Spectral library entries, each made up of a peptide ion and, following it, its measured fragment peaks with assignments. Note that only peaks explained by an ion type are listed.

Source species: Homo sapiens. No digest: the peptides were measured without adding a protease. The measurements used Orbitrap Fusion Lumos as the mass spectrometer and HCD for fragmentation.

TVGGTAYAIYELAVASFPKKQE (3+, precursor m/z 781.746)
120.081 / 16% [F immonium]
136.076 / 26% [Y immonium]
173.128 / 100% [a2]
201.123 / 17% [b2]
207.113 / 3% [internal-AY-28]
216.098 / 5% [internal-GGT]
226.155 / 9% [internal-PK]
235.107 / 5% [internal-AY]
240.135 / 4% [b3-18]
258.108 / 3% [y2-18]
293.114 / 4% [internal-YE]
306.145 / 3% [internal-AYA]
354.250 / 6% [internal-PKK]
404.215 / 5% [y3]
629.363 / 28% [y5]
755.401 / 4% [y13^2]
776.434 / 4% [y6]
816.421 / 3% [b9-18]
863.462 / 10% [y7]
929.002 / 4% [y16^2]
934.498 / 15% [y8]
1033.572 / 11% [y9]
1063.556 / 4% [y20-17^2]
1072.056 / 6% [y20^2]
1072.558 / 13% [y20^2 iso1]
1104.610 / 11% [y10]
1217.691 / 8% [y11]
1346.725 / 7% [y12]
1509.794 / 11% [y13]
1510.794 / 15% [y13 iso1]
1622.887 / 4% [y14]
1693.928 / 4% [y15]
1694.928 / 5% [y15 iso1]
How sure: 99%

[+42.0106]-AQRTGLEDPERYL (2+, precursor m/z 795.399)
112.087 / 2% [R-17 immonium]
136.076 / 20% [Y immonium]
215.139 / 3% [internal-LE-28]
227.103 / 2% [internal-PE]
242.114 / 2% [b2]
243.133 / 2% [internal-LE]
295.165 / 2% [y2]
383.204 / 4% [internal-PER]
398.215 / 3% [b3]
451.267 / 6% [y3]
648.321 / 6% [b11^2]
660.333 / 2% [y5-17]
669.366 / 2% [b6]
677.362 / 98% [y5]
729.851 / 2% [b12^2]
786.389 / 2% [precursor-18^2]
792.388 / 3% [y6]
798.411 / 7% [b7]
895.427 / 2% [b8-18]
913.438 / 100% [b8]
921.424 / 2% [y7]
1091.538 / 4% [y9]
1139.534 / 4% [b10]
1192.585 / 5% [y10]
1278.599 / 2% [b11-17]
How sure: 99%

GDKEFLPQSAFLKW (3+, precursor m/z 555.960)
120.081 / 65% [F immonium]
151.077 / 13% [b3^2]
159.092 / 13% [W immonium]
205.097 / 18% [y1]
295.140 / 10% [internal-PQS-18]
306.144 / 21% [internal-SAF]
313.150 / 12% [internal-PQS]
333.192 / 43% [y2]
412.183 / 14% [b4-18]
419.229 / 13% [internal-SAFL]
430.192 / 11% [b4]
446.276 / 14% [y3]
480.255 / 20% [y8-17^2]
488.766 / 40% [y8^2]
518.298 / 14% [internal-KEFL]
577.262 / 42% [b5]
593.345 / 27% [y4]
644.339 / 22% [internal-PQSAFL]
664.385 / 14% [y5]
672.334 / 17% [b6-18]
690.346 / 100% [b6]
751.413 / 45% [y6]
787.400 / 12% [b7]
879.469 / 11% [y7]
976.525 / 14% [y8]
How sure: 99%

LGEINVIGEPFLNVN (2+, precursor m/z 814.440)
120.081 / 37% [F immonium]
133.061 / 48% [y1]
171.113 / 17% [b2]
214.119 / 64% [y2-18]
215.103 / 14% [y2-17]
217.133 / 30% [internal-PF-28]
228.134 / 54% [internal-IN]
232.129 / 49% [y2]
245.128 / 38% [internal-PF]
300.155 / 70% [b3]
327.202 / 47% [internal-INV]
329.146 / 12% [y3-17]
346.172 / 11% [y3]
358.212 / 34% [internal-PFL]
375.203 / 11% [internal-FLN]
385.246 / 15% [a4]
413.240 / 23% [b4]
414.199 / 16% [internal-GEIN]
431.193 / 11% [internal-GEPF]
440.286 / 11% [internal-INVI]
459.257 / 11% [y4]
472.255 / 100% [internal-PFLN]
510.255 / 22% [b5-17]
527.282 / 20% [b5]
571.324 / 68% [internal-PFLNV]
598.357 / 25% [a6]
609.324 / 44% [b6-17]
626.351 / 98% [b6]
686.349 / 43% [y6-17]
703.377 / 80% [y6]
722.413 / 12% [b7-17]
739.436 / 41% [b7]
908.473 / 16% [b9-17]
925.499 / 73% [b9]
1169.619 / 58% [b11]
1282.701 / 11% [b12]
How sure: 99%

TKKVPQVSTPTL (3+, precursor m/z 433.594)
132.102 / 100% [y1]
171.113 / 25% [b3-17^2]
181.097 / 9% [internal-TP-18]
198.124 / 6% [internal-PQ-28]
199.108 / 17% [internal-TP]
212.139 / 5% [b2-18]
215.139 / 8% [y2-18]
226.119 / 45% [internal-PQ]
230.150 / 19% [b2]
233.149 / 15% [y2]
312.191 / 25% [y3-18]
325.187 / 29% [internal-VPQ]
330.201 / 5% [y3]
333.203 / 8% [b6-17^2]
341.716 / 8% [b6^2]
358.245 / 7% [b3]
391.251 / 13% [b7^2]
412.219 / 6% [internal-PQVS]
425.759 / 10% [b8-18^2]
427.591 / 11% [precursor-18^3]
439.303 / 8% [b4-18]
457.313 / 28% [b4]
476.283 / 32% [b9-18^2]
485.290 / 50% [b9^2]
513.266 / 9% [internal-PQVST]
524.810 / 4% [b10-18^2]
533.817 / 5% [b10^2]
575.336 / 5% [b11-18^2]
682.426 / 10% [b6]
781.495 / 10% [b7]
868.528 / 9% [b8]
951.564 / 7% [b9-18]
969.573 / 14% [b9]
How sure: 99%